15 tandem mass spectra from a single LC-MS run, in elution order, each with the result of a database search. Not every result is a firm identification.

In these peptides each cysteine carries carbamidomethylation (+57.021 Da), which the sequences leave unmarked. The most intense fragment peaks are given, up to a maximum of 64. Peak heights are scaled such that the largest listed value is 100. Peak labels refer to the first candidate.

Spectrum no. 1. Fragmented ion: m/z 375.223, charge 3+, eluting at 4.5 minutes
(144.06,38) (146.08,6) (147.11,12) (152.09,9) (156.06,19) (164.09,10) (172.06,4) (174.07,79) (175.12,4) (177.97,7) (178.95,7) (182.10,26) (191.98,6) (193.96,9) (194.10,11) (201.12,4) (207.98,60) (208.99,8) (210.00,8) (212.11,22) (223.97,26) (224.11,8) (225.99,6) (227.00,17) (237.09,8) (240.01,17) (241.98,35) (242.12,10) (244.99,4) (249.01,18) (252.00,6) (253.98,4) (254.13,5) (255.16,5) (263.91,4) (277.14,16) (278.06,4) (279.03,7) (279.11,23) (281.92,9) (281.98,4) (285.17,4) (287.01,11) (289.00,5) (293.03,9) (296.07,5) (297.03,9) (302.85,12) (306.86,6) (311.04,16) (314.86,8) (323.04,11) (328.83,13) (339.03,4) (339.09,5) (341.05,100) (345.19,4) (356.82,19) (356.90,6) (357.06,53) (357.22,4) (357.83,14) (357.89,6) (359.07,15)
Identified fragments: none made
Hits: no confident match

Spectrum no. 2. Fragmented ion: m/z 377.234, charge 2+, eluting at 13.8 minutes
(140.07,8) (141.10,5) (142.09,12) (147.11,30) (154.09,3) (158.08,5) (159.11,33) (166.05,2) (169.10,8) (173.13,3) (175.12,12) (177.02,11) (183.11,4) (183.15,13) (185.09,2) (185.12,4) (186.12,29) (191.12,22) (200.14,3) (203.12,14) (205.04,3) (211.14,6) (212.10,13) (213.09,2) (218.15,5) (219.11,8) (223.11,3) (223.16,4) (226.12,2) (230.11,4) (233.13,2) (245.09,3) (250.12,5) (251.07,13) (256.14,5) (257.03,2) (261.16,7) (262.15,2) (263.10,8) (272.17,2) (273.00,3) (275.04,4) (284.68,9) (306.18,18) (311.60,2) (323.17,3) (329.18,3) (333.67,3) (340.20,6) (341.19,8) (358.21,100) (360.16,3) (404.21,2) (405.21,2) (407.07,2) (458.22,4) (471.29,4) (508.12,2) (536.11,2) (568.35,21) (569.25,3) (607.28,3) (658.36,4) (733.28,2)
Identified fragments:
ion	m/z
y(1)	147.11
y(2)	261.16
y(3)	358.21
y(4)	471.29
y(5)	568.35
y(5)^2	284.68
b(2)	186.12
y(3)-H2O	340.20
y(3)-NH3	341.19
b(2)-NH3	169.10
int PI-CO	183.15
int PI	211.14
int PN	212.10
Hits:
#1 GKPIPNK - 75%

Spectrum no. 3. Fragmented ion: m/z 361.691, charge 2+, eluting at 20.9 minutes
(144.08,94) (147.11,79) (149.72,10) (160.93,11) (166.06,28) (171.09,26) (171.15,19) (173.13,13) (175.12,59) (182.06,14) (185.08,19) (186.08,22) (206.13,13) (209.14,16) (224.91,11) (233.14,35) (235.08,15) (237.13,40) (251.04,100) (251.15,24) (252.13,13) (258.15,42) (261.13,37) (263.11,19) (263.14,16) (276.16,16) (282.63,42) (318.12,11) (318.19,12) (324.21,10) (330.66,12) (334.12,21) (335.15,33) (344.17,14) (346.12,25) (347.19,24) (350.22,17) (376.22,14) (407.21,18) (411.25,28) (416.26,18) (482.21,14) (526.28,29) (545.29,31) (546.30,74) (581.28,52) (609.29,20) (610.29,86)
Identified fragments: none made
Hits: none found

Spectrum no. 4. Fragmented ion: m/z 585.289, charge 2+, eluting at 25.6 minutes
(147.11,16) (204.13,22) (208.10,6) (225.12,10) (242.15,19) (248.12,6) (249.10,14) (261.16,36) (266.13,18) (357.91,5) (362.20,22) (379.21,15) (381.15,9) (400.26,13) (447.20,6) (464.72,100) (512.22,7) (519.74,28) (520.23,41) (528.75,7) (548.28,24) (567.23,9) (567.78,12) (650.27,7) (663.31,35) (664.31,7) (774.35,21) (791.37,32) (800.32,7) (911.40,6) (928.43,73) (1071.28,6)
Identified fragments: none made
Hits: unassigned

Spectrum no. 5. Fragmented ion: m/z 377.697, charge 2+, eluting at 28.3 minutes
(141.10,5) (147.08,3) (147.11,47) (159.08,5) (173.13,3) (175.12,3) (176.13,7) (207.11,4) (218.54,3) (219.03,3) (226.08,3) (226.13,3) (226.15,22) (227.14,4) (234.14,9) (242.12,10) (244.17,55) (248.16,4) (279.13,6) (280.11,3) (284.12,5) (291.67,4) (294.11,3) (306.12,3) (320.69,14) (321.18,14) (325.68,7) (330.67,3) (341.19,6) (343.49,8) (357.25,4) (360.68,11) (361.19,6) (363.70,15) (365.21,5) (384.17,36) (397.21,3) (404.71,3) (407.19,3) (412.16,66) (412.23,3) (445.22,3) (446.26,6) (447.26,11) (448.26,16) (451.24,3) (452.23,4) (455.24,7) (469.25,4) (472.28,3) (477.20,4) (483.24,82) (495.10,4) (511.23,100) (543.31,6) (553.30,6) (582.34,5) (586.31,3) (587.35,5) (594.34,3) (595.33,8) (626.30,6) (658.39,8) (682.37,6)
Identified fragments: none made
Hits: no reliable match

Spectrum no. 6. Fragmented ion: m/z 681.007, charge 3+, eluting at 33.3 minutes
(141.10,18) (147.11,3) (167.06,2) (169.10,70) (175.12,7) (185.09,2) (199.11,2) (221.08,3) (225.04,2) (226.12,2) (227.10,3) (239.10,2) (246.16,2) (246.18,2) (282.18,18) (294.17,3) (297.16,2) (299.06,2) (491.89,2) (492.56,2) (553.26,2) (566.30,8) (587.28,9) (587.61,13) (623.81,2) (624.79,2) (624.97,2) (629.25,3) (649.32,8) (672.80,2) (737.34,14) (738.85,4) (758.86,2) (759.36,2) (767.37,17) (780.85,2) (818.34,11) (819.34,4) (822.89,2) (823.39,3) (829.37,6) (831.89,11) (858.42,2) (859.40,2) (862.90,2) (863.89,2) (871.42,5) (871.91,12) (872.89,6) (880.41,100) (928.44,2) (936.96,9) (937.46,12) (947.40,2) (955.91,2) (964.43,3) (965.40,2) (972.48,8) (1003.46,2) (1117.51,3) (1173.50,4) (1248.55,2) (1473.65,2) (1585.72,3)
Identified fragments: none made
Hits: unidentified

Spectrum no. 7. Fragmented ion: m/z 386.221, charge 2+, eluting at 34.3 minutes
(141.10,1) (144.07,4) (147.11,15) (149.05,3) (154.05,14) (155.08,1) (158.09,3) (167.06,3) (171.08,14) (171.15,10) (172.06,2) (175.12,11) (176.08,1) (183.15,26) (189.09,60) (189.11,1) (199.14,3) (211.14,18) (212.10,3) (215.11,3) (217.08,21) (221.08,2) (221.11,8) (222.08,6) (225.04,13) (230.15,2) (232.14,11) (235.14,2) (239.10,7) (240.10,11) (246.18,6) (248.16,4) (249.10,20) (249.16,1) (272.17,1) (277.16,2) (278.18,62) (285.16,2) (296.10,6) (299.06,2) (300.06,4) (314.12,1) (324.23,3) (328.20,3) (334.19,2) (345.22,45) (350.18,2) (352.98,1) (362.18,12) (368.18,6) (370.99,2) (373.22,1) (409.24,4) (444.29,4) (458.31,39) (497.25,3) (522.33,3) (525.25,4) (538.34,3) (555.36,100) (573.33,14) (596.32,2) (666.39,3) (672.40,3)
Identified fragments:
ion	m/z
y(1)	175.12
y(2)	232.14
y(3)	345.22
y(4)	458.31
y(5)	555.36
y(5)^2	278.18
b(2)	217.08
y(1)-NH3	158.09
y(2)-NH3	215.11
y(3)-NH3	328.20
y(5)-NH3	538.34
y(6)-H2O	666.39
a(2)	189.09
int PL-CO	183.15
int PL	211.14
int PLI	324.23
Hits:
#1 SEPLIGR - 90%
Share of listed intensity explained: 63%; Backbone bonds with an ion: 5 of 6; Species: Mus musculus; Order taken from the database: S1-E2

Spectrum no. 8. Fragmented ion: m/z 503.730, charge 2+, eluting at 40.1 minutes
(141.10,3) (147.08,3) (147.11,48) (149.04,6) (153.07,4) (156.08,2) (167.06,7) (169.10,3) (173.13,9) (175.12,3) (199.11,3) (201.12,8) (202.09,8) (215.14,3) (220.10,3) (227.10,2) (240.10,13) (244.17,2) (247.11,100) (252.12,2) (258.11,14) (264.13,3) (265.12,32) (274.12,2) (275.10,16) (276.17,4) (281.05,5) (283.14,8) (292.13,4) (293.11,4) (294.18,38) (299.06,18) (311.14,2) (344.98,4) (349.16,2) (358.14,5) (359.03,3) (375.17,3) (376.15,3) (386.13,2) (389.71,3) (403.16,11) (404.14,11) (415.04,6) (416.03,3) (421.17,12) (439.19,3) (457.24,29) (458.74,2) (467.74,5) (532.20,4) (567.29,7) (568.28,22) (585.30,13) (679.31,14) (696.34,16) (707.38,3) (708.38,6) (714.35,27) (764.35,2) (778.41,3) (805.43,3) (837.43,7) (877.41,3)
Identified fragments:
ion	m/z
y(1)	147.11
y(2)	294.18
y(3)	457.24
y(4)	585.30
y(5)	714.35
y(6)	877.41
b(2)	293.11
y(2)-H2O	276.17
y(4)-H2O	567.29
y(4)-NH3	568.28
y(5)-H2O	696.34
y(5)-NH3^2	349.16
b(2)-H2O	275.10
b(3)-H2O	404.14
b(4)-H2O	532.20
a(2)	265.12
int EQ-H2O	240.10
int EQ	258.11
int QY-CO	264.13
int YF-CO	283.14
int QY	292.13
int YF	311.14
int YEQ-H2O	403.16
int YEQ	421.17
Hits:
#1 EYEQYFK - 98%
Share of listed intensity explained: 55%; Backbone bonds with an ion: 6 of 6; Species: Mus musculus; Order taken from the database: none

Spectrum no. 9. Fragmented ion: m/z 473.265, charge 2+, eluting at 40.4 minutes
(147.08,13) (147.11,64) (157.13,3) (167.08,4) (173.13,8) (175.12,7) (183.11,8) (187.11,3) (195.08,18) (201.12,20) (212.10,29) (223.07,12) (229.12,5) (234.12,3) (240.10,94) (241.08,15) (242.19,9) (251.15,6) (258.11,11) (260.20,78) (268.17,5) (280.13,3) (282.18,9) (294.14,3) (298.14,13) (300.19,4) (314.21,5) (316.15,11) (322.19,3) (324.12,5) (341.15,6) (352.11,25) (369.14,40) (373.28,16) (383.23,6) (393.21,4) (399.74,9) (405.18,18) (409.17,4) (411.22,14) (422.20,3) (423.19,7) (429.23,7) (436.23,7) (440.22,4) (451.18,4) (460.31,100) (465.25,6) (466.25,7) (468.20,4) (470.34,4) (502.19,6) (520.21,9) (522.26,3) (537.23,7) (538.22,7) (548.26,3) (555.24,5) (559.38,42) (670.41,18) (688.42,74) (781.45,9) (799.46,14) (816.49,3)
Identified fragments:
ion	m/z
y(1)	147.11
y(2)	260.20
y(3)	373.28
y(4)	460.31
y(5)	559.38
y(6)	688.42
y(7)	816.49
b(2)	258.11
y(2)-H2O	242.19
y(6)-H2O	670.41
y(7)-NH3	799.46
y(7)-H2O^2	399.74
b(2)-H2O	240.10
b(2)-NH3	241.08
b(3)-H2O	369.14
b(5)-H2O	555.24
int SI-CO	173.13
int SI-H2O	183.11
int VS	187.11
int SI	201.12
int EV	229.12
int VSI-H2O	282.18
int EVS-H2O	298.14
int VSI	300.19
int SIL	314.21
int EVS	316.15
int EVSI	429.23
Hits:
#1 EQEVSILK - 99%
Share of listed intensity explained: 71%; Backbone bonds with an ion: 7 of 7; Species: Mus musculus; Order taken from the database: none

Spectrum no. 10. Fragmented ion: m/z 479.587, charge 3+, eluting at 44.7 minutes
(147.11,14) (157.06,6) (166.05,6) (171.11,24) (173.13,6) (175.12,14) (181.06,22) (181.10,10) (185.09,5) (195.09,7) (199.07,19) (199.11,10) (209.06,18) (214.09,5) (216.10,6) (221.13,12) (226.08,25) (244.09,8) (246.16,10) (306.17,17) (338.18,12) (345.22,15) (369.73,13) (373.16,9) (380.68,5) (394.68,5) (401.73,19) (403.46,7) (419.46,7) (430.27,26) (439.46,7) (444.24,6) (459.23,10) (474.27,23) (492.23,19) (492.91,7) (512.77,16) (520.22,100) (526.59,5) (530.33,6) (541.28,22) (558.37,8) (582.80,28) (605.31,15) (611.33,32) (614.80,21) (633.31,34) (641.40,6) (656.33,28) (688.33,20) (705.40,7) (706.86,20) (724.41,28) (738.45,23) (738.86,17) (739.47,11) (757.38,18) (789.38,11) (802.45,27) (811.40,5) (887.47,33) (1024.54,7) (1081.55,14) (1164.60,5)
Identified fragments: none made
Hits: not identified
A peptide near this m/z would explain some peaks: ENPTTFM[+15.9949]GHYLHEVAR [z=4] - b(2) 244.09, y(2) 246.16, y(3) 345.22, y(4) 474.27, y(5) 611.33, y(6) 724.41, y(7) 887.47, y(8) 1024.54, y(9) 1081.55

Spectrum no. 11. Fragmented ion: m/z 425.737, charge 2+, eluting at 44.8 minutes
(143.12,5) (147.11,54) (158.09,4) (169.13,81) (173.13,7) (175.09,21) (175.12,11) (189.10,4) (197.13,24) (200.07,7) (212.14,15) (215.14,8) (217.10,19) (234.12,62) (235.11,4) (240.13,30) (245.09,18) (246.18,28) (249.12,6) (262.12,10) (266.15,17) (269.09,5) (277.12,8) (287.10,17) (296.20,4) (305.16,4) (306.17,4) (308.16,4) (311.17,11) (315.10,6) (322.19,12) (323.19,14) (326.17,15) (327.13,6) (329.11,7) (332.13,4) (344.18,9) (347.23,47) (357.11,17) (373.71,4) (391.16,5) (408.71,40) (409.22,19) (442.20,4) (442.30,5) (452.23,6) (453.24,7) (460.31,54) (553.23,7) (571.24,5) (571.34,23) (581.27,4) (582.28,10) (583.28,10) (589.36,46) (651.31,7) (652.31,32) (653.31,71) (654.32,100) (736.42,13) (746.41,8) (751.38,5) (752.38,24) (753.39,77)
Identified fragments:
ion	m/z
y(1)	147.11
y(2)	246.18
y(3)	347.23
y(4)	460.31
y(5)	589.36
y(6)	736.42
b(2)	262.12
b(3)	391.16
y(4)-H2O	442.30
y(5)-H2O	571.34
b(2)-NH3	245.09
a(2)	234.12
int EIT-H2O	326.17
int EIT	344.18
Hits:
#1 NFEITVK - 95%
Share of listed intensity explained: 32%; Backbone bonds with an ion: 6 of 6; Order taken from the database: none

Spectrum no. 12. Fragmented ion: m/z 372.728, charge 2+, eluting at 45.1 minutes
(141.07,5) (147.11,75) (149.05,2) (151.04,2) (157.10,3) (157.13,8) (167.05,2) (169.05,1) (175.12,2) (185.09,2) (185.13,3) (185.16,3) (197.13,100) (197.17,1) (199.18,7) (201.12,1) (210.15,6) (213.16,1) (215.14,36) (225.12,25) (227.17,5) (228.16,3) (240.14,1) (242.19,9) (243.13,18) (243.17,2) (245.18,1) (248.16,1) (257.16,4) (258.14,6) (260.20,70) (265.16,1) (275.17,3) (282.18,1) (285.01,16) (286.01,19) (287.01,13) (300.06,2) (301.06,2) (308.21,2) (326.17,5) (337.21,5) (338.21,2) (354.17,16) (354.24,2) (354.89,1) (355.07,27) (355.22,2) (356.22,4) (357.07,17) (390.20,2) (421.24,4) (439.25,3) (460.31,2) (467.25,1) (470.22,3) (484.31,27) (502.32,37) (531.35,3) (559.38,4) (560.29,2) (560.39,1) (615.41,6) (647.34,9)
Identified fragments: none made
Hits: no confident match

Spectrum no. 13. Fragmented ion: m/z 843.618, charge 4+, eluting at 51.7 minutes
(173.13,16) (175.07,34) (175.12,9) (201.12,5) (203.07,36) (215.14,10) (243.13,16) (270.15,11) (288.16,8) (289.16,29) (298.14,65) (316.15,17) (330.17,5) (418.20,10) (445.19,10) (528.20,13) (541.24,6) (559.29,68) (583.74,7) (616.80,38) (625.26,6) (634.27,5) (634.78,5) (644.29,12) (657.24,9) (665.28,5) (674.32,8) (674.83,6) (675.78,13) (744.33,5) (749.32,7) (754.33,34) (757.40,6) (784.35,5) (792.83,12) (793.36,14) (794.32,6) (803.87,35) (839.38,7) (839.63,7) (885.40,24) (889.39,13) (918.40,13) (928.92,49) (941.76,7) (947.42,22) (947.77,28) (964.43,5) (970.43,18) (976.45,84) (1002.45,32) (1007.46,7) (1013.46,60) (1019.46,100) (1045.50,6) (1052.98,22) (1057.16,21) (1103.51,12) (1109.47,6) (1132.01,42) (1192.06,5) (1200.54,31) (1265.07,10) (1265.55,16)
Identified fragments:
ion	m/z
y(1)	175.12
y(2)	289.16
y(3)	418.20
y(5)	644.29
y(9)^2	559.29
y(10)^2	616.80
y(11)^2	674.32
y(12)^2	754.33
y(13)^2	803.87
y(14)^2	885.40
y(15)^2	928.92
y(16)^2	1002.45
y(17)^2	1052.98
y(18)^2	1103.51
y(19)^2	1132.01
y(20)^2	1200.54
y(21)^2	1265.07
y(22)^3	889.39
y(23)^3	918.40
y(24)^3	947.42
b(2)	203.07
b(3)	316.15
b(4)	445.19
b(11)^2	583.74
b(3)-H2O	298.14
b(12)-H2O^2	625.26
b(13)-H2O^2	675.78
b(14)-H2O^2	749.32
b(15)-H2O^2	792.83
a(2)	175.07
a(3)	288.16
int SI-CO	173.13
int SI	201.12
int IE-CO	215.14
int IE	243.13
Hits:
#1 DSIESSSHEHGTTFSYVCDDGFRIPEENR - 99%
Share of listed intensity explained: 62%; Backbone bonds with an ion: 23 of 28; Species: Mus musculus; Order taken from the database: D1-S2, G21-I24, P25-E26

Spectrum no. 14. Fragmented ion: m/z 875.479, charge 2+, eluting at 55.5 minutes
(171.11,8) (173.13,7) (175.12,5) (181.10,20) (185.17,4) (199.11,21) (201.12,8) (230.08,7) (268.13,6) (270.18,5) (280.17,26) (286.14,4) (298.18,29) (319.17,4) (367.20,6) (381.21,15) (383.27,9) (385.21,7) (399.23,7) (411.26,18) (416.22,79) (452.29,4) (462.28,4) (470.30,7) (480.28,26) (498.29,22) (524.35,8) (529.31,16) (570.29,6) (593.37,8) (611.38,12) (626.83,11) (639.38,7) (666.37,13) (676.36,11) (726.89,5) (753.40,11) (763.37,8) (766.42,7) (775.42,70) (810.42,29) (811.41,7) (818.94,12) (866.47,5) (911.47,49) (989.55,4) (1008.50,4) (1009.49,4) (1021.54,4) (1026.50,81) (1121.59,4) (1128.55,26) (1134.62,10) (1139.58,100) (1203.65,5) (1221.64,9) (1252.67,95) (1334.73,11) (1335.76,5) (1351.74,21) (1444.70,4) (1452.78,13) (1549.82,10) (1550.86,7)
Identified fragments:
ion	m/z
y(1)	175.12
y(3)	319.17
y(4)	416.22
y(5)	529.31
y(6)	666.37
y(7)	753.40
y(8)	810.42
y(9)	911.47
y(10)	1026.50
y(11)	1139.58
y(11)^2	570.29
y(12)	1252.67
y(12)^2	626.83
y(13)	1351.74
y(13)^2	676.36
y(14)	1452.78
y(14)^2	726.89
y(15)	1549.82
y(15)^2	775.42
y(16)^2	818.94
b(2)	201.12
b(3)	298.18
b(4)	399.23
b(5)	498.29
b(6)	611.38
b(12)	1221.64
b(13)	1334.73
y(15)-H2O^2	766.42
b(3)-H2O	280.17
b(4)-H2O	381.21
b(5)-H2O	480.28
b(6)-H2O	593.37
b(12)-H2O	1203.65
a(2)	173.13
a(3)	270.18
a(5)	470.30
prec-H2O^2	866.47
int PT-CO	171.11
int PT-H2O	181.10
int PT	199.11
int SPT-H2O	268.13
int SPT	286.14
int SPTV	385.21
int PTVI	411.26
int PTVIL	524.35
int PTVILD	639.38
Hits:
#1 LSPTVILDTGSHLPSGR - 99%
Share of listed intensity explained: 89%; Backbone bonds with an ion: 15 of 16; Species: Mus musculus; Order taken from the database: S15-G16

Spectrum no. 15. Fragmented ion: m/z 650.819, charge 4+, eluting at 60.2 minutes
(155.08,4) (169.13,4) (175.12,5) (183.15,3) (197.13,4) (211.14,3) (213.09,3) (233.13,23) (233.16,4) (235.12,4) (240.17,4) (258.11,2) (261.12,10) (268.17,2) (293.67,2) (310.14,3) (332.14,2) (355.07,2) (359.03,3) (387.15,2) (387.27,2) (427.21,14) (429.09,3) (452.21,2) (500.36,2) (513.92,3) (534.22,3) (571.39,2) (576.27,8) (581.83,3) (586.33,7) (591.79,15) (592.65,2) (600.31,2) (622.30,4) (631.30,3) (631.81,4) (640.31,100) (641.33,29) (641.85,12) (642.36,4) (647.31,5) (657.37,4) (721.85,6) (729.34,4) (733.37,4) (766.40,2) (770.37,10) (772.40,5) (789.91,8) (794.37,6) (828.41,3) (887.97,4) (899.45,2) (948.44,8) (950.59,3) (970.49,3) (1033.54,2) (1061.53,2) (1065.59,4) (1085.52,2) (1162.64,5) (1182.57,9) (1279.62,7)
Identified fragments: none made
Hits: unknown

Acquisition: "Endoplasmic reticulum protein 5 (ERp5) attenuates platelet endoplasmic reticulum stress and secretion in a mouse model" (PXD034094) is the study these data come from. Sample origin: Mus musculus. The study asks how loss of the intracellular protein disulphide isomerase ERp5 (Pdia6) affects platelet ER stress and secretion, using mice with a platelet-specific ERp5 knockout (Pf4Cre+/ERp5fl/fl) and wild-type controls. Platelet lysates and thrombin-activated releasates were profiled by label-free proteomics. Washed mouse platelets stimulated with thrombin (0.5 U/ml, 5 min); releasate and pellet lysed in SDC, reduced, alkylated, trypsin-digested, StageTip cleanup; nanoLC C18 50 cm, 70 min gradient, Orbitrap DDA top-20 HCD. Conditions of this sample: genotype: wild type; material: platelet releasate; treatment: thrombin 0.5 U/ml; time: 5 min; sex: male. Enzyme used for proteolysis: trypsin. The instrument was Q Exactive HF, and the fragmentation method was HCD.